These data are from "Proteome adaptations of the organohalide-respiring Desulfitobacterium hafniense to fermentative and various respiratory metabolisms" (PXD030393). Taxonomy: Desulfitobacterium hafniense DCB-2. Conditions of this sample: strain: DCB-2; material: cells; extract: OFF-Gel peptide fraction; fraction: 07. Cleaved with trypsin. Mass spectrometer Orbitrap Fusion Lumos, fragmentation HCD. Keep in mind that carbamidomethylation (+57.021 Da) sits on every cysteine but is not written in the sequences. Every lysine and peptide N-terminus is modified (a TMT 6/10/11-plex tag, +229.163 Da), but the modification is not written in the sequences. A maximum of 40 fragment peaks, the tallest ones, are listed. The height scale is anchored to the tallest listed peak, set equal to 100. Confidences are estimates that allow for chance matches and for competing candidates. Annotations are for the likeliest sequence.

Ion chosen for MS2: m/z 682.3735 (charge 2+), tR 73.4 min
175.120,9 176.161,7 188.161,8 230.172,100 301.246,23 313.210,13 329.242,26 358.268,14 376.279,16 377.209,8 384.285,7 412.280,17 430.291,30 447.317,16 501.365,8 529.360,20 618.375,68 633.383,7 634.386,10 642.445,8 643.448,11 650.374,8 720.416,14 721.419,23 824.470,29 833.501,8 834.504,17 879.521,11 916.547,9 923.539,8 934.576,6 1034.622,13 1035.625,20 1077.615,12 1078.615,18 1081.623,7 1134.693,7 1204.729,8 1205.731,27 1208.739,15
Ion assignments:
| m/z | ion |
|---|---|
| 175.120 | y1+ +R |
| 377.209 | b1+ +M[+15.9949] |
| 230.172 | whole tag |
Possible identities:
1) M[+15.9949]VPGIAEVM[+15.9949]R - 60%
2) another sequence or form - 40%